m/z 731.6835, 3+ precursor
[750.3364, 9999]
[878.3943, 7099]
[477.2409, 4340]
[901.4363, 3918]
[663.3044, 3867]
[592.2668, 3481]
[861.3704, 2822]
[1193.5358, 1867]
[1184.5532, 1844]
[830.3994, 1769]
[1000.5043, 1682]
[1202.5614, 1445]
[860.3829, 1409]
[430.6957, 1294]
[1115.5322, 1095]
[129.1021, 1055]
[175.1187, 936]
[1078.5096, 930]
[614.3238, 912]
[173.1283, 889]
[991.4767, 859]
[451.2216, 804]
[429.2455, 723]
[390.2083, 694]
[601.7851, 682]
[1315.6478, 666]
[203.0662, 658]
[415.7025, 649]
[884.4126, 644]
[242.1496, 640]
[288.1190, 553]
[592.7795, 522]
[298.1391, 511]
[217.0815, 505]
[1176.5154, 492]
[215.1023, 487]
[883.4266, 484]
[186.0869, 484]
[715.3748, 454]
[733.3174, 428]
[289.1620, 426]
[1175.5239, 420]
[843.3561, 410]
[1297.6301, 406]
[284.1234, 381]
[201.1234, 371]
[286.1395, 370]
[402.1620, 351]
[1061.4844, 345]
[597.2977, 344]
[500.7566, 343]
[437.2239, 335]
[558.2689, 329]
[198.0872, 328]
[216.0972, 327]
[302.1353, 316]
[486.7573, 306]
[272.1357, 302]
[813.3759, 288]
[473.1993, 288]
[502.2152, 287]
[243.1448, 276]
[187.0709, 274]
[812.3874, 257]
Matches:
1) KNSVGQTDAVDSLQSADSTNR (prob. 99%)
Elemental formula: C86H145N29O38
Monoisotopic mass: 2192.0305 Da
Backbone bonds with an ion: 17 of 20
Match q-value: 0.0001
Source protein: TATA element modulatory factor 1 TATA binding domain-containing protein (AXG93_3017s1040, A0A176WHG9)
Order not fixed by the main ion series: K1-N2, S3-V4, G5-Q6
Interpreted peaks: {"173.13": "int(SL-28)", "175.12": "y1", "186.09": "int(GQ)", "187.07": "int(DA)", "198.09": "int(QS-18)", "201.12": "int(SL)", "203.07": "int(DS)", "215.10": "int(VD)", "216.10": "int(QS)", "217.08": "int(TD)", "242.15": "int(LQ)", "243.14": "b2", "272.14": "y2-17", "284.12": "int(VDS-18)", "286.14": "int(DAV)", "288.12": "int(TDA)", "289.16": "y2", "302.14": "int(VDS)", "390.21": "y3", "402.16": "int(GQTD)", "415.70": "b8^2", "429.25": "b4", "430.70": "y8-18^2", "451.22": "b9^2", "477.24": "y4", "500.76": "b10^2", "558.27": "b11^2", "592.27": "y5", "592.78": "b12-18^2", "597.30": "b6-17", "601.79": "b12^2", "614.32": "b6", "663.30": "y6", "715.37": "b7", "750.34": "y7", "812.39": "b8-18", "813.38": "b8-17", "830.40": "b8", "860.38": "y8-18", "861.37": "y8-17", "878.39": "y8", "883.43": "b9-18", "884.41": "b9-17", "901.44": "b9", "991.48": "y9", "1000.50": "b10", "1061.48": "y10-17", "1078.51": "y10", "1115.53": "b11", "1175.52": "y11-18", "1176.52": "y11-17", "1184.55": "b12-18", "1193.54": "y11", "1202.56": "b12", "1297.63": "b13-18", "1315.65": "b13"}

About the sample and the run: Organism(s): Marchantia polymorpha. Protein digestion was performed with trypsin. The peptide ions were fragmented by HCD; the mass spectrometer was Orbitrap Exploris 480.